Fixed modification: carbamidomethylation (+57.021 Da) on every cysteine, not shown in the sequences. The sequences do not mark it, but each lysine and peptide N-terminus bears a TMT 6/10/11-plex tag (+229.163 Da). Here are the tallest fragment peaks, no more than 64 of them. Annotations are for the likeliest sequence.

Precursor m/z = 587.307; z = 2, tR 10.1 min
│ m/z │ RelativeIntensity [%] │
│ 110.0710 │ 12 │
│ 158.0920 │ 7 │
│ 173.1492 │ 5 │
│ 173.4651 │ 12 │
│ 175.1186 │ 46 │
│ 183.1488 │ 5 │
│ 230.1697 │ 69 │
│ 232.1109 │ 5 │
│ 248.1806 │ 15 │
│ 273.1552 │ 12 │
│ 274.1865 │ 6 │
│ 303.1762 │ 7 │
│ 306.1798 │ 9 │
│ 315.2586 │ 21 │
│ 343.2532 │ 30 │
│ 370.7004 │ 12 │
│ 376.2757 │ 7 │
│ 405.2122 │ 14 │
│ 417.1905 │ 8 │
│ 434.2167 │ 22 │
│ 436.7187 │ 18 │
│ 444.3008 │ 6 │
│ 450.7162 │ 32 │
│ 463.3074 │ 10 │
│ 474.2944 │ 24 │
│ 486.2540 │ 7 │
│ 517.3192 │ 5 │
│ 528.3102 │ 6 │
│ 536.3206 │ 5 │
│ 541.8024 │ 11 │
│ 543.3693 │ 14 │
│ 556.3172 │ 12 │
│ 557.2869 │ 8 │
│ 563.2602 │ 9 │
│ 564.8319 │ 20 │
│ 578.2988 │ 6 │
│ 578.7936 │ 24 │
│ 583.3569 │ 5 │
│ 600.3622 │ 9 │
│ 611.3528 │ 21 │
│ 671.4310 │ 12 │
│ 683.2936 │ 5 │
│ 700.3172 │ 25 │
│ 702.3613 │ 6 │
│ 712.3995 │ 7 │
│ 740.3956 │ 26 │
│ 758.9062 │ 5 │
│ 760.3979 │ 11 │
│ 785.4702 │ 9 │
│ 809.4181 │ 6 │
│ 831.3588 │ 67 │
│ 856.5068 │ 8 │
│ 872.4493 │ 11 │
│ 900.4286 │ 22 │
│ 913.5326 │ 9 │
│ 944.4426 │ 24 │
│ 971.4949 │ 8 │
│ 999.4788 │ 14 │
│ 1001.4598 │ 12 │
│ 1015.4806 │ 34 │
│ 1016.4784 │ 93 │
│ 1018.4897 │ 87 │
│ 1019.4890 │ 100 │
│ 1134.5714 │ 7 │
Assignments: y1 at 175.1186 | y2 at 274.1865 | y3 at 434.2167 | y4 at 563.2602 | y5 at 700.3172 | y6 at 831.3588 | b1 at 343.2532 | b2 at 474.2944 | b3 at 611.3528 | b4 at 740.3956 | b4++ at 370.7004 | b5 at 900.4286 | b5++ at 450.7162 | y1-NH3 at 158.0920 | y3-NH3 at 417.1905 | y5-NH3 at 683.2936 | a1 at 315.2586 | a3 at 583.3569 | a4 at 712.3995 | p-H2O++ at 578.2988 | p-NH3++ at 578.7936 | imm. H at 110.0710 | whole tag at 230.1697
Top hit: IMHECVR
Estimated confidence: 99%
Alternative assignments: -
PTMs: only the fixed ones; Matched intensity: 43%; Backbone bonds with an ion: 6 of 6; Protein match: MIF4G domain-containing protein (CTHT_0071550, G0SFP0); Organism: Chaetomium thermophilum; Measured neutral mass: 1172.599 Da; Order not shown by the fragments: none

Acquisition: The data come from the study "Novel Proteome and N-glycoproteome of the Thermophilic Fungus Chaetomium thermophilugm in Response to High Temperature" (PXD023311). Sample origin: Thermochaetoides thermophila. Cleaved with trypsin. Measured on Q Exactive Plus (HCD).